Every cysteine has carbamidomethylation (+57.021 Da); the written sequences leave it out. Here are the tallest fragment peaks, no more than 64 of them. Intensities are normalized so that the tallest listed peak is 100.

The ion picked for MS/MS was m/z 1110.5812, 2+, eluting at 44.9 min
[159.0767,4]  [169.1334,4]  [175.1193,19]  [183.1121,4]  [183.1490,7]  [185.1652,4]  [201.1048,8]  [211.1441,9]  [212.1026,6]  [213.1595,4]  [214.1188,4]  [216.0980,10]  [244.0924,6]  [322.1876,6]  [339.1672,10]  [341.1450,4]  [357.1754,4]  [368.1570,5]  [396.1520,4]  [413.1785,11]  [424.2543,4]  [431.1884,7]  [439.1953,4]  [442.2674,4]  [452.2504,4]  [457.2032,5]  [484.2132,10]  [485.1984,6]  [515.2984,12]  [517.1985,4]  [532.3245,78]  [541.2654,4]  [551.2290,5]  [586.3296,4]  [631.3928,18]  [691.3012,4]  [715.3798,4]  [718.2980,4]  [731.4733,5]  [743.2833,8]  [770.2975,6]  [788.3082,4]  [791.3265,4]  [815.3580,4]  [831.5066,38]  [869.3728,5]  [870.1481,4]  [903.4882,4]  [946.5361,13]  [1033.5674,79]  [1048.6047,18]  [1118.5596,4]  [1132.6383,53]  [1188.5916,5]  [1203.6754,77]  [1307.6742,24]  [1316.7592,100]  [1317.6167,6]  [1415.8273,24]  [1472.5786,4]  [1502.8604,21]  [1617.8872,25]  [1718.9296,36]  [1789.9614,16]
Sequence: ASGNTATDSVLAVSDTVVPLFR
Confidence: confident
Mods: none; Precursor mass error: +2.0 ppm; Bond coverage: 17 of 21; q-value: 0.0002; Measured neutral mass: 2219.148 Da; Order not fixed by the main ion series: A1-S2, N4-T5, T16-V17, P19-L20
Fragment annotation:
1316.7592  y12
1033.5674  y9
532.3245  y4
1203.6754  y11
1132.6383  y10
831.5066  y7
1718.9296  y16
1617.8872  y15
1415.8273  y13
1502.8604  y14
175.1193  y1
631.3928  y5
1789.9614  y17
946.5361  y8
515.2984  y4-NH3
413.1785  b5-H2O
484.2132  b6-H2O
216.0980  b3
211.1441  int(PL)
431.1884  b5
183.1490  int(PL-CO)
485.1984  b6-NH3
322.1876  y2
213.1595  int(VL)
185.1652  int(VL-CO)
788.3082  b9-NH3
718.2980  b8
159.0767  b2

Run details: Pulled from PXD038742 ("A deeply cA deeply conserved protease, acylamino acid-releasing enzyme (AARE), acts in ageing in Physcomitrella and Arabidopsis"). Sample conditions: organism: Physcomitrella patens. The protease used was trypsin. Acquisition was done on Q Exactive.